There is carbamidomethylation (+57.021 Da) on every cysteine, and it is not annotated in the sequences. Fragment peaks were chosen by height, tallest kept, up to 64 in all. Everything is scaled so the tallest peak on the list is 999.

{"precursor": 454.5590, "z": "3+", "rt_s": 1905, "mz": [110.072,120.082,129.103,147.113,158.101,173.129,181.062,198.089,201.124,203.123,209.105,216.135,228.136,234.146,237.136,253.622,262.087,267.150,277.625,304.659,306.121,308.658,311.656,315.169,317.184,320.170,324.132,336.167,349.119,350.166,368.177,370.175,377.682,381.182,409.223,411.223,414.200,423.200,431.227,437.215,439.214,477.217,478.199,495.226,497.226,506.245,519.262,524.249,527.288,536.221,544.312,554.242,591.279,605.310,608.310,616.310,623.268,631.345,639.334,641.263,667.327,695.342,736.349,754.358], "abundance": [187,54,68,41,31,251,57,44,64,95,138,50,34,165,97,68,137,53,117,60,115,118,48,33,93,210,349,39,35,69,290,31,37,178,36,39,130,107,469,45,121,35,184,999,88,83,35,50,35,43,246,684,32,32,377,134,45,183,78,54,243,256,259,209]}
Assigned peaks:
imm(H)	110.072
y1-H2O	129.103
y1	147.113
int. IS-CO	173.129
int. IS	201.124
a2	203.123
int. HA	209.105
y2-H2O	216.135
int. IN	228.136
y2	234.146
int. VH	237.136
int. NM(ox)	262.087
b5++	277.625
y5++	304.659
int. SIN	315.169
y3-CH4SO	317.184
int. HAD	324.132
int. NM(ox)S	349.119
b3-H2O	350.166
b3	368.177
b7++	377.682
y3	381.182
int. VHAD	423.200
y4-CH4SO	431.227
int. HADI	437.215
b4	439.214
y4-H2O	477.217
y4-NH3	478.199
y4	495.226
y5-CH4SO	544.312
b5	554.242
y5-NH3	591.279
y5	608.310
y6-CH4SO	631.345
a6	639.334
b6	667.327
y6	695.342
b7-H2O	736.349
b7	754.358
Peptide: MVHADISINM(ox)SK, almost certain
Modifications: oxidation on M10 | Theoretical neutral mass: 1360.6479 Da | Error: +5.3 ppm | Intensity explained: 81% | Measured neutral mass: 1360.655 Da | Order taken from the database: M1-H3

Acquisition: Sample source (organism): Homo sapiens. Protease for the digest: trypsin. Fragment ions were generated by HCD.